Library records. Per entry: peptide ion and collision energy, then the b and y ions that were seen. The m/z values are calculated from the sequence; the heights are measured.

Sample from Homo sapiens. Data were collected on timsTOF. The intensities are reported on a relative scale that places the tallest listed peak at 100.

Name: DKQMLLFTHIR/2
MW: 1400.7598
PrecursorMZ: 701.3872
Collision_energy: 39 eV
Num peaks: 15
244.129 73 b2
288.203 45 y2
372.188 36 b3
425.262 30 y3
526.310 41 y4
616.312 35 b5
673.378 51 y5
729.396 27 b6
786.462 67 y6
876.465 7 b7
899.546 48 y7
977.512 22 b8
1030.587 100 y8
1114.571 42 b9
1158.645 22 y9

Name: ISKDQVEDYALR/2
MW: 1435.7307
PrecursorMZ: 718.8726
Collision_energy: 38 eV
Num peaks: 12
288.203 71 y2
359.240 38 y3
444.245 45 b4
522.303 49 y4
572.304 39 b5
637.330 22 y5
671.372 56 b6
766.373 53 y6
865.441 30 y7
993.500 17 y8
1108.527 100 y9
1236.622 40 y10

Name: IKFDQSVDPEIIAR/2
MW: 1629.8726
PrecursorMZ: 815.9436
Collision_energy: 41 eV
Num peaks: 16
242.186 81 b2
359.240 58 y3
389.255 51 b3
472.324 52 y4
504.282 60 b4
632.340 50 b5
698.420 100 y6
719.372 61 b6
813.446 82 y7
912.515 55 y8
933.468 41 b8
999.547 88 y9
1127.605 96 y10
1242.632 51 y11
1385.731 47 b12
1389.701 35 y12

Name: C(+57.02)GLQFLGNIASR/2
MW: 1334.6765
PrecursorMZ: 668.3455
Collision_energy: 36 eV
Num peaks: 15
218.059 35 b2
331.143 68 b3
333.188 18 y3
446.272 16 y4
459.202 30 b4
560.315 38 y5
606.270 15 b5
617.337 100 y6
719.354 17 b6
730.421 60 y7
877.489 76 y8
890.419 12 b8
1005.548 39 y9
1074.540 22 b10
1118.632 19 y10

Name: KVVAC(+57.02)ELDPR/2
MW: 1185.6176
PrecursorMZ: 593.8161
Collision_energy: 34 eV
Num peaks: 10
272.172 100 y2
327.239 59 b3
398.276 32 b4
558.307 69 b5
687.349 57 b6
789.356 74 y6
860.393 52 y7
915.460 59 b8
959.461 75 y8
1058.530 63 y9

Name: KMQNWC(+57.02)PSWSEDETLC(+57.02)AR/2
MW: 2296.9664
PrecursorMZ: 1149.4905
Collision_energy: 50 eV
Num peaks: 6
502.244 8 b4
620.318 59 y5
688.324 100 b5
749.361 16 y6
848.354 18 b6
1450.627 27 y12

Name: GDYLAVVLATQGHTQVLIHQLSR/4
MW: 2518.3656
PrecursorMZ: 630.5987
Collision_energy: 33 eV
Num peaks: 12
336.119 86 b3
375.235 95 y3
449.203 59 b4
640.353 64 y5
694.891 55 y12²⁺
758.921 74 y13²⁺
809.445 100 y14²⁺
844.963 62 y15²⁺
866.521 43 y7
901.505 81 y16²⁺
1000.574 89 y18²⁺
1093.648 36 y9

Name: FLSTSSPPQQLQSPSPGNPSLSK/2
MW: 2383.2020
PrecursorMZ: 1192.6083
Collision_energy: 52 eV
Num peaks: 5
531.314 100 y5
983.516 51 y10
1070.548 38 y11
1073.526 31 b10
1314.669 46 b12

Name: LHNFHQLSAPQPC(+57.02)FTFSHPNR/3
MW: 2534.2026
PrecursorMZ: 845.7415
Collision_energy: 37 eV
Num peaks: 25
386.215 52 y3
389.193 98 b6²⁺
523.274 52 y4
524.770 56 b9²⁺
573.296 62 b10²⁺
610.306 48 y5
631.790 53 y10²⁺
637.325 69 b11²⁺
744.346 48 y12²⁺
757.374 68 y6
777.379 36 b6
779.865 77 y13²⁺
839.401 74 b14²⁺
858.422 58 y7
889.925 41 b15²⁺
890.463 29 b7
943.952 45 y16²⁺
1005.490 41 y8
1012.481 82 y17²⁺
1048.532 100 b9
1075.505 16 b18²⁺
1143.037 38 y19²⁺
1145.585 23 b10
1165.521 53 y9
1262.573 83 y10

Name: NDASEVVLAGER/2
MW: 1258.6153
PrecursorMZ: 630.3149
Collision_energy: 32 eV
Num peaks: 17
230.077 36 b2
301.114 92 b3
361.183 29 y3
388.146 34 b4
432.220 51 y4
517.189 49 b5
545.304 59 y5
616.257 47 b6
644.373 100 y6
715.326 30 b7
743.441 48 y7
828.410 14 b8
872.484 19 y8
899.447 26 b9
959.516 47 y9
1030.553 54 y10
1145.580 17 y11

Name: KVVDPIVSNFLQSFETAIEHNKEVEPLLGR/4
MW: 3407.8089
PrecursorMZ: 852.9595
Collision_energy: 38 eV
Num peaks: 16
442.266 42 b4
550.311 57 b10²⁺
577.830 98 y10²⁺
652.403 18 b6
684.404 36 y6
751.471 36 b7
767.423 59 y13²⁺
783.472 48 y7
852.454 6 b15²⁺
853.465 100 y15²⁺
917.987 70 y16²⁺
952.546 13 b9
1035.037 56 y18²⁺
1099.066 70 y19²⁺
1099.615 26 b10
1155.608 48 y20²⁺